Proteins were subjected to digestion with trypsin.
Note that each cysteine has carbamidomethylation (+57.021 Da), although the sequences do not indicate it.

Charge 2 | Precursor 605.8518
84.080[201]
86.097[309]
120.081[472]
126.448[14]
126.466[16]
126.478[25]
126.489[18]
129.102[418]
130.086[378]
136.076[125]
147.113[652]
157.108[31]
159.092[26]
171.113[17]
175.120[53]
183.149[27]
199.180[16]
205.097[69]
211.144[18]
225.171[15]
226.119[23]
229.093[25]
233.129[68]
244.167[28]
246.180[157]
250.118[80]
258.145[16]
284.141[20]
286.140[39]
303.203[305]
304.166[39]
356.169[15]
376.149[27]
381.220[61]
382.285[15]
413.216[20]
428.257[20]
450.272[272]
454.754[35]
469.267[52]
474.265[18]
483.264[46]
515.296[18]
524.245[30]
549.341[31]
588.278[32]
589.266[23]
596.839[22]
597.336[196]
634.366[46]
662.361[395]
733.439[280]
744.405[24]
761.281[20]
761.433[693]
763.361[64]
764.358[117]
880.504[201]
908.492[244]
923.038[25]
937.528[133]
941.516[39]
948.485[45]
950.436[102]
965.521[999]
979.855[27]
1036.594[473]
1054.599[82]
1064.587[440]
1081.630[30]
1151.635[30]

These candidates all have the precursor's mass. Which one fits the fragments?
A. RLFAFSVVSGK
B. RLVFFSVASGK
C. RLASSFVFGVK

C. The matched b and y ions number 4 for A, 4 for B and 17 for C.

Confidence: almost certain, 99%
Ion assignments: 965.521 [b9], 761.433 [b7], 147.113 [y1], 1036.594 [y10-18], 120.081 [immonium F], 1064.587 [b10], 129.102 [y1-18], 662.361 [b6], 130.086 [y1-17], 86.097 [immonium L/I], 303.203 [y3], 733.439 [a7], 450.272 [y4], 908.492 [b8], 880.504 [a8], 84.080 [immonium K-17], 597.336 [p-17^2+], 246.180 [y2], 937.528 [a9], 1054.599 [y10], 205.097 [internal-FG], 381.220 [b7^2+], 483.264 [b9^2+], 634.366 [a6], 948.485 [b9-17], 941.516 [y9], 304.166 [internal-VFG], 454.754 [b8^2+], 549.341 [y5], 744.405 [b7-17], 596.839 [p-18^2+], 428.257 [b4], 515.296 [b5], 474.265 [b9-18^2+]